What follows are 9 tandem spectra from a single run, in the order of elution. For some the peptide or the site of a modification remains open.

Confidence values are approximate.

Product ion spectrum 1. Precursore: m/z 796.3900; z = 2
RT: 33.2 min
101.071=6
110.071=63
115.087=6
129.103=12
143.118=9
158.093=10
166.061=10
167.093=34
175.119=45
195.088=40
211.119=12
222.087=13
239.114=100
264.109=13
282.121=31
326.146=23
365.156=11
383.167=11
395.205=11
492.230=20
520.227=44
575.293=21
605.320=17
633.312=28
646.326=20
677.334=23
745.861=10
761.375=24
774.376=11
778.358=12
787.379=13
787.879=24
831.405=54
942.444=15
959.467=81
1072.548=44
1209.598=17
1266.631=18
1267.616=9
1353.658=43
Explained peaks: 175.119 y1 | 575.293 y5 | 646.326 y6 | 831.405 y8 | 959.467 y9 | 1072.548 y10 | 1209.598 y11 | 1266.631 y12 | 1353.658 y13 | 677.334 y13++ | 745.861 y14++ | 239.114 b2 | 326.146 b3 | 383.167 b4 | 520.227 b5 | 633.312 b6 | 761.375 b7 | 158.093 y1-NH3 | 942.444 y9-NH3 | 365.156 b4-H2O | 211.119 a2 | 492.230 a5 | 787.379 prec-H2O++ | 787.879 prec-NH3++ | 167.093 int GH-CO | 195.088 int GH | 264.109 int HSG-H2O | 282.121 int HSG | 395.205 int SGHI | 101.071 immonium Q | 110.071 immonium H
Interpretation: THSGHIQGQAGSQQR
Match probability: 99%

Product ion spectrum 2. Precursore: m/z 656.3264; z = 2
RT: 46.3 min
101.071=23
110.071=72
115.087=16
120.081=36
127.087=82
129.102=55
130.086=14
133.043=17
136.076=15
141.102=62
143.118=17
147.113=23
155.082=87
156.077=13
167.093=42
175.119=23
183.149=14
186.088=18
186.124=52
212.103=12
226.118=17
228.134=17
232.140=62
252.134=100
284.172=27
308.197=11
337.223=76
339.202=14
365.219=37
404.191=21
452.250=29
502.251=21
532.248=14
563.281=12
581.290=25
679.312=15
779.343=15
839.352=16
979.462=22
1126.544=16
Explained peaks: 147.113 y1 | 284.172 y2 | 779.343 y6 | 979.462 y8 | 186.124 b1 | 129.102 y1-H2O | 130.086 y1-NH3 | 101.071 immonium Q | 110.071 immonium H | 120.081 immonium F
Interpretation: [Carbamidomethyl]-KFSIHDQDHK
Match probability: 60%
Alternatives: K[Carbamidomethyl]FSIHDQDHK (confidence 25%)

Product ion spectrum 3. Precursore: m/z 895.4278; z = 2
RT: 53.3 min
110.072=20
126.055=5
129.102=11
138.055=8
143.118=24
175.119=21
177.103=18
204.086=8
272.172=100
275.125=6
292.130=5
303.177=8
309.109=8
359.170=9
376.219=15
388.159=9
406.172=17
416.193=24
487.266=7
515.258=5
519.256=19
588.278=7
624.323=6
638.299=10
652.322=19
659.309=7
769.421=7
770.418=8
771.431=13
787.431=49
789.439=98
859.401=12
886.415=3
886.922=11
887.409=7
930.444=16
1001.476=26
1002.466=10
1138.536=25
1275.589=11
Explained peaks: 175.119 y1 | 303.177 y3 | 859.401 y9 | 930.444 y10 | 1001.476 y11 | 1138.536 y12 | 1275.589 y13 | 638.299 y13++ | 359.170 b3 | 416.193 b4 | 515.258 b5 | 652.322 b6 | 487.266 a5 | 624.323 a6 | 886.415 prec-H2O++ | 886.922 prec-NH3++ | 110.072 immonium H
Interpretation: [Delta:H(2)C(2)]-FGQGVHHAAGQAGNEAGR
Match probability: 85%
Alternatives: other (confidence 15%)

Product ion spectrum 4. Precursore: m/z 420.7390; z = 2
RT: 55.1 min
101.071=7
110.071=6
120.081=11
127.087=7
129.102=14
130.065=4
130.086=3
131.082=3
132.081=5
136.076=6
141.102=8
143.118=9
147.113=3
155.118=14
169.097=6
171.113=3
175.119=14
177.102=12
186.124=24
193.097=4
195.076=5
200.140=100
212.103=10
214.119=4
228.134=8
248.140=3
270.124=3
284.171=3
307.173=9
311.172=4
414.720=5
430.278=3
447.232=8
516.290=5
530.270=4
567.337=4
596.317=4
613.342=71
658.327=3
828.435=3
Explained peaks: none
Interpretation: none found

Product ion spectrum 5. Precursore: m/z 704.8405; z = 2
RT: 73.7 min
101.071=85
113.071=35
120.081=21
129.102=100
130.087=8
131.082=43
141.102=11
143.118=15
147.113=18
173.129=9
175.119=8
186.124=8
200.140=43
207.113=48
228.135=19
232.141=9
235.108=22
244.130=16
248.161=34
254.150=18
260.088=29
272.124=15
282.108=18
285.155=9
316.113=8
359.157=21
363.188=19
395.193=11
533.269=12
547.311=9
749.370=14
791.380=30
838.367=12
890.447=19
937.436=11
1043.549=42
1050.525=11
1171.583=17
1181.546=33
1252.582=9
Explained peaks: 175.119 y1 | 232.141 y2 | 838.367 y7 | 937.436 y8 | 1050.525 y9 | 260.088 b2 | 359.157 b3 | 101.071 immonium Q
Interpretation: [Carbamidomethyl]-SDVLVEYQGEGR
Match probability: 30%
Alternatives: SD[Carbamidomethyl]VLVEYQGEGR (confidence 5%); other (confidence 65%)

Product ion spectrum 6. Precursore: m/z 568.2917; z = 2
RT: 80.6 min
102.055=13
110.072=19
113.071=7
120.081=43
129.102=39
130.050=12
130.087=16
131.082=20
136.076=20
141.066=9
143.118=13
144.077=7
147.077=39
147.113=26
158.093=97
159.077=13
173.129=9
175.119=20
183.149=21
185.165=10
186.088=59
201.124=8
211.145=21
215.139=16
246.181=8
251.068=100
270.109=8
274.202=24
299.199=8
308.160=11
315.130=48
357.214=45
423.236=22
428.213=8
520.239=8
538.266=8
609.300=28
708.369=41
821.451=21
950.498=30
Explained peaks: 175.119 y1 | 423.236 y3 | 538.266 y4 | 609.300 y5 | 708.369 y6 | 821.451 y7 | 950.498 y8 | 186.088 b2 | 315.130 b3 | 428.213 b4 | 158.093 a2 | 102.055 immonium E | 120.081 immonium F
Interpretation: [Carbamidomethyl]-GAEIVADTFR
Match probability: 70%
Alternatives: other (confidence 30%)

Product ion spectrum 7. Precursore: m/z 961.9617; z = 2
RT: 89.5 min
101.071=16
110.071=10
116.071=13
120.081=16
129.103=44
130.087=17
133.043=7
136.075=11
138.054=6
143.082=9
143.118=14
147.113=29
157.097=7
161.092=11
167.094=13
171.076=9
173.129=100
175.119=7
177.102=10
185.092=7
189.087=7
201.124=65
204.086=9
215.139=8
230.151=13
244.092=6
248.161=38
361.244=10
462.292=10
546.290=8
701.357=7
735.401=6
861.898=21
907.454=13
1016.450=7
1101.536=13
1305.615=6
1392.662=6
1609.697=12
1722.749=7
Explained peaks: 147.113 y1 | 248.161 y2 | 361.244 y3 | 462.292 y4 | 735.401 y6 | 907.454 y8 | 1101.536 y9 | 1305.615 y11 | 1392.662 y12 | 1609.697 y14 | 861.898 y15++ | 201.124 b2 | 1016.450 b9 | 129.103 y1-H2O | 130.087 y1-NH3 | 230.151 y2-H2O | 173.129 a2 | 215.139 int LT | 110.071 immonium H | 120.081 immonium F | 133.043 immonium C(cam)
Interpretation: TVIGC[Carbamidomethyl]SGFH[Carbamidomethyl]GDC[Carbamidomethyl]LTLTK
Match probability: 75%
Alternatives: other (confidence 25%)

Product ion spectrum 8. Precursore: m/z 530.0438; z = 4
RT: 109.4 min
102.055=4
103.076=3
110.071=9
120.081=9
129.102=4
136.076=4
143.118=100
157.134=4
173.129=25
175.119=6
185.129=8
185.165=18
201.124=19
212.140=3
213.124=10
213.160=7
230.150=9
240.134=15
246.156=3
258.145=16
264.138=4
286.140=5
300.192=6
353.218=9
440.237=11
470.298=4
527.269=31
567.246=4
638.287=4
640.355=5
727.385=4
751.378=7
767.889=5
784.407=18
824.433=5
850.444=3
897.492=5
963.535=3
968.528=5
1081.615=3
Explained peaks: 175.119 y1 | 246.156 y2 | 440.237 y4 | 527.269 y5 | 264.138 y5++ | 640.355 y6 | 727.385 y7 | 784.407 y8 | 897.492 y9 | 968.528 y10 | 1081.615 y11 | 767.889 y16++ | 824.433 y17++ | 258.145 b2 | 470.298 b4 | 240.134 b2-H2O | 353.218 b3-H2O | 143.118 a1 | 230.150 a2 | 157.134 int LA-CO | 173.129 int SL-CO | 185.129 int LA | 185.165 int LV-CO | 201.124 int SL | 213.160 int LV | 300.192 int SLV | 110.071 immonium H
Interpretation: [Carbamidomethyl]-ISLVLGGDHSLAIGSISGHAR
Match probability: 70%
Alternatives: other (confidence 30%)

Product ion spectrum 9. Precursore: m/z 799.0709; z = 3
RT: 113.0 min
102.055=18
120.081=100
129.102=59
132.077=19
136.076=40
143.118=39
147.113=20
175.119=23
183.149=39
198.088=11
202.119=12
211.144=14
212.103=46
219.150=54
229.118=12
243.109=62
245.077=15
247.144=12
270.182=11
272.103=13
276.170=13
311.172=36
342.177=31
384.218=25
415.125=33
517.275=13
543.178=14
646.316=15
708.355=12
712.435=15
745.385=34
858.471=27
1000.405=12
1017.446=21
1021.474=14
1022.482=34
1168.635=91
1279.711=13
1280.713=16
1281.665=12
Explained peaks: 175.119 y1 | 517.275 y4 | 646.316 y5 | 745.385 y6 | 858.471 y7 | 1168.635 y10 | 243.109 b2 | 342.177 b3 | 1017.446 b9 | 1000.405 b9-NH3 | 311.172 int PNV | 102.055 immonium E | 120.081 immonium F
Interpretation: [Carbamidomethyl]-GQVFDQNGNPLPNVIVEVQDR
Match probability: 35%
Alternatives: other (confidence 65%)

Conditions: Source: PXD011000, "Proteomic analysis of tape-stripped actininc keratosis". Sample origin: Homo sapiens. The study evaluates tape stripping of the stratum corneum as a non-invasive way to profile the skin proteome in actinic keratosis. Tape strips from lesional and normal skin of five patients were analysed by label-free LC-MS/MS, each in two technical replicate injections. Tape-stripped stratum corneum; RapiGest extraction with sonication and heating, TCEP reduction, iodoacetamide alkylation, trypsin digestion, Oasis HLB desalting; label-free LC-MS/MS on Q Exactive. Experimental condition: material: skin stratum corneum (tape strip); clinical group: actinic keratosis lesion. Peptides were produced with trypsin as the protease. For these measurements the instrument was Q Exactive and fragmentation was done by HCD.